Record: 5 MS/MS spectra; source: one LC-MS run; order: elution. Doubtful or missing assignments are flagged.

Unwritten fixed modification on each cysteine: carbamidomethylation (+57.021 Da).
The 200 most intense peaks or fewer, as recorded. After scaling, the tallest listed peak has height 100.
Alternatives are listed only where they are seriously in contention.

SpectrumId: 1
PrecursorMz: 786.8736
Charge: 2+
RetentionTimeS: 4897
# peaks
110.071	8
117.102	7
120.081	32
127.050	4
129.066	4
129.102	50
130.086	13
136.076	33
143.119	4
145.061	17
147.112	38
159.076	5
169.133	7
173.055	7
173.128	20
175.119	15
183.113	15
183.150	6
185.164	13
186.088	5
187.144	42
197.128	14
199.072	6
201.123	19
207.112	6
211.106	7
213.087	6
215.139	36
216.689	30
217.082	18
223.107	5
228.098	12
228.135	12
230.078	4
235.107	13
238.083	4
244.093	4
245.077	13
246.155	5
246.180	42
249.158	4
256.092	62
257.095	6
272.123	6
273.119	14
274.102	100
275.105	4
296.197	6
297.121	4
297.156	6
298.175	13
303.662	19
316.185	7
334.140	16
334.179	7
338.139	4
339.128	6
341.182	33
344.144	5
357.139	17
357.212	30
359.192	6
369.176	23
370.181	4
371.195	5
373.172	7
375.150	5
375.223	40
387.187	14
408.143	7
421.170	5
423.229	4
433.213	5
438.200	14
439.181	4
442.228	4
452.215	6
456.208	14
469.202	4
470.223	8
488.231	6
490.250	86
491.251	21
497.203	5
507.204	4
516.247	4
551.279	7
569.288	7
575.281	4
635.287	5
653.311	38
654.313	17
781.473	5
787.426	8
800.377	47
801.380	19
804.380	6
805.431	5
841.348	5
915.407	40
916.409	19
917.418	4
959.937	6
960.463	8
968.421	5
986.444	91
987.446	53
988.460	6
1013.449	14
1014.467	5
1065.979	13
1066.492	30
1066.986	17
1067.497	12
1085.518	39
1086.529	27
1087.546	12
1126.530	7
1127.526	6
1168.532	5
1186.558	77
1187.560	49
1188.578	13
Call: none found
Observed mass: 1571.733 Da

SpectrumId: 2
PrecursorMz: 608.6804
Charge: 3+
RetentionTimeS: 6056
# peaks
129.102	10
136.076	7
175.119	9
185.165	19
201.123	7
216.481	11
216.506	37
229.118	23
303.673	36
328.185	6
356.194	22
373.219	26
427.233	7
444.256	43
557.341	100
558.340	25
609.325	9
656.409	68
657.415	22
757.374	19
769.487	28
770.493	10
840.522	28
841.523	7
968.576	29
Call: IDVTNNVVQALVIAPTR as its M+1 isotope (confidence 0.90)
Observed mass: 1823.019 Da (M+1 peak)
Labelled peaks: 175.119 = y_1, 201.123 = a_2, 229.118 = b_2, 328.185 = b_3, 356.194 = y_3-NH3, 373.219 = y_3, 427.233 = y_4-NH3, 444.256 = y_4, 557.341 = y_5, 558.340 = y_5 13C, 656.409 = y_6, 657.415 = y_6 13C, 769.487 = y_7, 770.493 = y_7 13C, 840.522 = y_8, 841.523 = y_8 13C, 968.576 = y_9

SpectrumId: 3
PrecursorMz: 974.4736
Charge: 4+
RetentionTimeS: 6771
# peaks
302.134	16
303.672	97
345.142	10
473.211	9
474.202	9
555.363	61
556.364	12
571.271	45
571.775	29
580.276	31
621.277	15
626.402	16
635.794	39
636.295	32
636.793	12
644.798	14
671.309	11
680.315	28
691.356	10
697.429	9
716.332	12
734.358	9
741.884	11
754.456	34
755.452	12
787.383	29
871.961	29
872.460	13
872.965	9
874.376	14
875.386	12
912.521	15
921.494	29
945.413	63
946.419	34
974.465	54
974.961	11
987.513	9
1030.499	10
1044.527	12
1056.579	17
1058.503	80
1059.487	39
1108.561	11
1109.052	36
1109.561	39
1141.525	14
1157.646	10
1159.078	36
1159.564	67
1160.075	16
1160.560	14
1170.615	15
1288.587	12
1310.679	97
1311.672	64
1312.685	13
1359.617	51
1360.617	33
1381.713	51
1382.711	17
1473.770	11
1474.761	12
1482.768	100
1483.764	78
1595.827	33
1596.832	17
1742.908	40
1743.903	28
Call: unknown
Observed mass: 3893.865 Da

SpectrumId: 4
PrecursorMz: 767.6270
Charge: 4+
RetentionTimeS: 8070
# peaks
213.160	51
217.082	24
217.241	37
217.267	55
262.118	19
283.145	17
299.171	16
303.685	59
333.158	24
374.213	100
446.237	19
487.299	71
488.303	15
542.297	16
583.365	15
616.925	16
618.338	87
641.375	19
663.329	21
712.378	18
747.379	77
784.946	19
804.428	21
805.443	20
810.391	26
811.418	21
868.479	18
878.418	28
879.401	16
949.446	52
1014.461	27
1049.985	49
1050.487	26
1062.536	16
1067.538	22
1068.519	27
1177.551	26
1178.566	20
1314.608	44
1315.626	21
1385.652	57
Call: no confident match
Observed mass: 3066.479 Da
Seems to contain ions of: VLFNALYFADGNENLAHDLAMEMIAQR (4+), giving 213.160 = b_2, 374.213 = y_3, 487.299 = y_4, 618.338 = y_5, 747.379 = y_6, 878.418 = y_7

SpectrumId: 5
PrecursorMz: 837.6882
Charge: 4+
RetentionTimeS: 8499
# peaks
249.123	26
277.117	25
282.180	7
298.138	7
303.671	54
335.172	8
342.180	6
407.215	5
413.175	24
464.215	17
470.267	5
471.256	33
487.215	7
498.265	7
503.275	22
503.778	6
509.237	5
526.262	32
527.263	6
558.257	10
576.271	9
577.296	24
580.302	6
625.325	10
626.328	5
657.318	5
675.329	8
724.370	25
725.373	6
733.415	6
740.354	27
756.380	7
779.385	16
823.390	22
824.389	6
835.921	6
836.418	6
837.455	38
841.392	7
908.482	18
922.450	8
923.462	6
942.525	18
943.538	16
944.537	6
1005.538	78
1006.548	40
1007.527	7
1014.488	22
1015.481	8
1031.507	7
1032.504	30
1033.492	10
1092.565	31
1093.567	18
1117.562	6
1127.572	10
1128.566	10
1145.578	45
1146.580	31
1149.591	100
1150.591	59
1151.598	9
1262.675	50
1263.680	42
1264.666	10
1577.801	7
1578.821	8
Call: no peptide assigned
Observed mass: 3346.724 Da
Seems to contain ions of: EFIDAVKNNIPSNNLVDTVIGSPALFLEGMK (4+), giving 277.117 = b_2, 335.172 = y_3, 464.215 = y_4, 576.271 = b_5, 724.370 = y_6, 837.455 = y_7, 1005.538 = y_9, 1149.591 = y_11, 1262.675 = y_12

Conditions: Sample source (organism): Streptococcus mutans serotype C. The sample: material: cytoplasmic membrane; medium: Terleckyj defined medium; genotype: wild type. The peptides result from digestion with trypsin. The experiment used Q Exactive HF as its mass spectrometer.